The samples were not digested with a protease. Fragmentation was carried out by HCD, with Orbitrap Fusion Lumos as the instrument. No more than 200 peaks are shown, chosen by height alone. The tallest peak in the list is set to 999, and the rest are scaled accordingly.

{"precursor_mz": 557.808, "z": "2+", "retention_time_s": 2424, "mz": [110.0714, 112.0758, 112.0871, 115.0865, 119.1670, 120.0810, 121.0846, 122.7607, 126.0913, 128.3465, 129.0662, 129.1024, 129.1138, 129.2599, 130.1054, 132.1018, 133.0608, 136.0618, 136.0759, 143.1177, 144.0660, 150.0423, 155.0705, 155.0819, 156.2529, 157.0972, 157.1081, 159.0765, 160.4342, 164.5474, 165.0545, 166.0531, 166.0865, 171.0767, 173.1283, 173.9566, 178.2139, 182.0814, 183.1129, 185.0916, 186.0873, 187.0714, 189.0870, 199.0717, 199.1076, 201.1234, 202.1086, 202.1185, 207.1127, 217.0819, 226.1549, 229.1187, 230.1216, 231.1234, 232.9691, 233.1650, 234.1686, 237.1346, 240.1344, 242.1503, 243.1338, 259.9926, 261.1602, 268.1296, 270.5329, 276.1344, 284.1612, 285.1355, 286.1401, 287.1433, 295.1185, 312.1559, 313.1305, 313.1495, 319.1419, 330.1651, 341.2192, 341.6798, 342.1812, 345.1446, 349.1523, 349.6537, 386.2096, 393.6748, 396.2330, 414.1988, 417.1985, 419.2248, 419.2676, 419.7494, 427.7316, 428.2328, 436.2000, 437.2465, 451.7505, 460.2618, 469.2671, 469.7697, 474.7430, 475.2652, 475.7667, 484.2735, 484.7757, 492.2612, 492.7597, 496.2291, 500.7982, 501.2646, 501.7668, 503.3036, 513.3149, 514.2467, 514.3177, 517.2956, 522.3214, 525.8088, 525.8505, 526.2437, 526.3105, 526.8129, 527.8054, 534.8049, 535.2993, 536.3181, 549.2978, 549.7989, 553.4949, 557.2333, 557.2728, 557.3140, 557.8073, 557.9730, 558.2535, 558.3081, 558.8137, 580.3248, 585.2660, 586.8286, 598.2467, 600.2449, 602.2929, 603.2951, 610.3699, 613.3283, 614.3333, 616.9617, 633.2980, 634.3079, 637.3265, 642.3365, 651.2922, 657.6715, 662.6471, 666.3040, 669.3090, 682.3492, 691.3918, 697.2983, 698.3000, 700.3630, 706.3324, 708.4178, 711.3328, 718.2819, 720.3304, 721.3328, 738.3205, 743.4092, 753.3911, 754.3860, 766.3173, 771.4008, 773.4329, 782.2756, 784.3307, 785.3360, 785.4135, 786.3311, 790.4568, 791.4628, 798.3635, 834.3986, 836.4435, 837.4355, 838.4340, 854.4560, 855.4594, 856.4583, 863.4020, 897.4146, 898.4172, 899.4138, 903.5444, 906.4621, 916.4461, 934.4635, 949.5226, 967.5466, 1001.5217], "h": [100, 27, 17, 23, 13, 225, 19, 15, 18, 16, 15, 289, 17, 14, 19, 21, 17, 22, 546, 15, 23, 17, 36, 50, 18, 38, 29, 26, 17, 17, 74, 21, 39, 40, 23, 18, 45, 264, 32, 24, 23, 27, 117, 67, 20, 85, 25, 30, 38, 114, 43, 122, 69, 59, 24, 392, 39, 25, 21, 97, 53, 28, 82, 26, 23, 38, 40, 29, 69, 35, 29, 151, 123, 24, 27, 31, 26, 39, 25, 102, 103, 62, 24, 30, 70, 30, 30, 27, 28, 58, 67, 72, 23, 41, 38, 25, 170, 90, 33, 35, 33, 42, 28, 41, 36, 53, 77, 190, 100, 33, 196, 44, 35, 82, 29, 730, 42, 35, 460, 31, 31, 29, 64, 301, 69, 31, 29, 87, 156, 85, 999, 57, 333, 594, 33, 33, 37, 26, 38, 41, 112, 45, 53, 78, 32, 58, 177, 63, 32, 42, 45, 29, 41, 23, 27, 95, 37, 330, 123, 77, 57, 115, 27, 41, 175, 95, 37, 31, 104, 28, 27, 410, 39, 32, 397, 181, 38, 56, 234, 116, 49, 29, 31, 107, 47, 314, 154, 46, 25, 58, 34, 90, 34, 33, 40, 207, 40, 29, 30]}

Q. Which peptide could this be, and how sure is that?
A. FIYRKM[Oxidation]QL
Est. probability: 99%
Other candidates: none

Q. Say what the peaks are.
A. 557.8073 [p^2]; 525.8088 [p-CH4SO^2]; 558.3081 [p^2 13C]; 136.0759 [imm. Y]; 526.3105 [p-CH4SO^2 13C]; 233.1650 [a2]; 854.4560 [y6]; 790.4568 [y6-CH4SO]; 120.0810 [imm. F]; 855.4594 [y6 13C]; 791.4628 [y6-CH4SO 13C]; 708.4178 [b5]; 242.1503 [y2-H2O]; 261.1602 [b2]; 428.2328 [b6^2]; 396.2330 [a3]; 549.2978 [p-NH3^2]; 427.7316 [y6^2]; 243.1338 [y2-NH3]; 856.4583 [y6 13C2]; 484.2735 [y7^2]; 492.2612 [b7^2]; 234.1686 [a2 13C]; 691.3918 [y5]; 492.7597 [b7^2 13C]; 903.5444 [y7-CH4SO]; 580.3248 [b4]; 558.8137 [p^2 13C2]; 549.7989 [p-NH3^2 13C]; 526.8129 [p-CH4SO^2 13C2]; 967.5466 [y7]; 484.7757 [y7^2 13C]; 419.2248 [b6-H2O^2]; 132.1018 [y1]; 121.0846 [imm. F 13C]; 129.1138 [imm. R]; 112.0871 [imm. R-NH3]
Probable second peptide in the scan: KAAEAAASAYY, charge 2, m/z 558.27; its peaks: 182.0814 [y1]; 345.1446 [y2]; 613.3283 [b7]; 700.3630 [b8]; 771.4008 [b9]; 934.4635 [b10]